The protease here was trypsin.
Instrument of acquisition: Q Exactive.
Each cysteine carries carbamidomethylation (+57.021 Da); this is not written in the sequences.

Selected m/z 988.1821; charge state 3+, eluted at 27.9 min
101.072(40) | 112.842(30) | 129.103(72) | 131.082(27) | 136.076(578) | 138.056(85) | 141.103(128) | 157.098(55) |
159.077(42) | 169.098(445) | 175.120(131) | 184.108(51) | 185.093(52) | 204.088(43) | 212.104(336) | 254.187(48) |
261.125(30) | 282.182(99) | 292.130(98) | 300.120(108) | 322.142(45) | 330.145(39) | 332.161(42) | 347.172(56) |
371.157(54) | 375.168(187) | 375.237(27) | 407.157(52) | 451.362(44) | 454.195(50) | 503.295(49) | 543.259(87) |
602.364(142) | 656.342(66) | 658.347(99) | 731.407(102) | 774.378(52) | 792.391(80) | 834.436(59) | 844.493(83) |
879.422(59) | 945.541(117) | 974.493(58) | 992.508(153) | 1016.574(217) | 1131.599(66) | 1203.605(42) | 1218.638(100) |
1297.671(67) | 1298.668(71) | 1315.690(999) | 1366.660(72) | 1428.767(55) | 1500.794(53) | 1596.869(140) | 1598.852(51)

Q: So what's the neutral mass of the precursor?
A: By the relation M = (m/z − 1.00728) × 3, M is 2961.524 Da.

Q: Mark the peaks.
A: 101.072 is immonium Q | 131.082 is a2 | 136.076 is immonium Y | 141.103 is internal PA-CO | 157.098 is internal PS-CO | 159.077 is b2 | 169.098 is internal PA | 175.120 is y1 | 184.108 is internal PN-CO | 185.093 is internal PS | 212.104 is internal PN | 261.125 is internal YP | 282.182 is internal PAI | 292.130 is internal YQ | 300.120 is internal PSD | 322.142 is b3 | 332.161 is internal YPA | 371.157 is internal PSDA | 375.168 is internal PNY | 375.237 is y3 | 407.157 is internal YQD | 503.295 is y4 | 543.259 is internal PNYPA | 602.364 is y5 | 656.342 is internal PNYPAI | 658.347 is y12 2+ | 731.407 is y6 | 774.378 is b7-H2O | 792.391 is b7 | 844.493 is y7 | 879.422 is b8 | 945.541 is y8 | 974.493 is b9-H2O | 992.508 is b9 | 1016.574 is y9 | 1131.599 is y10 | 1203.605 is b11 | 1218.638 is y11 | 1297.671 is y12-H2O | 1298.668 is y12-NH3 | 1315.690 is y12 | 1366.660 is b12 | 1428.767 is y13 | 1596.869 is y15

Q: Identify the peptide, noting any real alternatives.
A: SAYQDKVSLPNYPAIPSDATLEVQSLR (confidence 99%)

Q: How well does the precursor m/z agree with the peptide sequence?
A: Calculation gives m/z 988.1767, hence an error of +5.4 ppm.